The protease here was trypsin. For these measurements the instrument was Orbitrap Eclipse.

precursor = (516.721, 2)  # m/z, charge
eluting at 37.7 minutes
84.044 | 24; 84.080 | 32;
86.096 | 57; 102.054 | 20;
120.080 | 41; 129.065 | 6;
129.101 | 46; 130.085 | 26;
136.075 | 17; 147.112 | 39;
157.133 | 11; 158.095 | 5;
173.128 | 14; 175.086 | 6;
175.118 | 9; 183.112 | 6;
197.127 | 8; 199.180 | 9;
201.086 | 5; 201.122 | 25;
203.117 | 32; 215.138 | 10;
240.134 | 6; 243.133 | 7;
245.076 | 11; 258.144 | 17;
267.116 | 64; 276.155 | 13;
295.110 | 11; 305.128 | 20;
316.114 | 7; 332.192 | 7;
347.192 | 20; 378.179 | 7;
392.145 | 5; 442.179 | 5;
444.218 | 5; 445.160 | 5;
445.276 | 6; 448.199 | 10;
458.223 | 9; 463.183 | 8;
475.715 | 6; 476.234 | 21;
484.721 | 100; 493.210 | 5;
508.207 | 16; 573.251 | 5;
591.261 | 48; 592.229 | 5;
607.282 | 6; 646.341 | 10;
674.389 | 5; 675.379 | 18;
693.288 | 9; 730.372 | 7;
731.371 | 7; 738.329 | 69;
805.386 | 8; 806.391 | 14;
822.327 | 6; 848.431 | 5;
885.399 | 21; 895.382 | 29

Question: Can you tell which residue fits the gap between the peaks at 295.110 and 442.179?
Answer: gap=147.069; residue=phenylalanine (F); residue mass=147.068

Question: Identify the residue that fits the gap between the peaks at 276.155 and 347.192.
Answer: The distance between the peaks is 71.037, which fits the residue mass of alanine (A), 71.037.

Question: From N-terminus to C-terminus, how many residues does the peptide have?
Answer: It contains 8 residues.

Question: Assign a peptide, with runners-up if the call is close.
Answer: M[Oxidation]FFDEAEK [99%]

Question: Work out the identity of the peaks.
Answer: prec-CH4SO²⁺ 484.721, y6 738.329, a2 267.116, y5 591.261, y1-H2O 129.101, imm. F 120.080, y1 147.112, imm. K-NH3 84.080, y1-NH3 130.085, imm. E-H2O 84.044, y4 476.234, y7 885.399, y3 347.192, imm. E 102.054, y2-H2O 258.144, prec-NH3²⁺ 508.207, y2 276.155, b2 295.110, b6-CH4SO 693.288, y4-H2O 458.223, int FDEA 463.183, int DEA 316.114, b3-CH4SO 378.179, b7-CH4SO 822.327, y5-H2O 573.251, b3 442.179, b4-CH4SO 493.210, int FDE 392.145

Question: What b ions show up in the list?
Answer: b2 and b3.

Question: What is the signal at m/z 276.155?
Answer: The annotation at m/z 276.155 is y2, which stands for the last 2 residues (EK), charge 1+.

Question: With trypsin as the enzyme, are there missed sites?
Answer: No missed sites.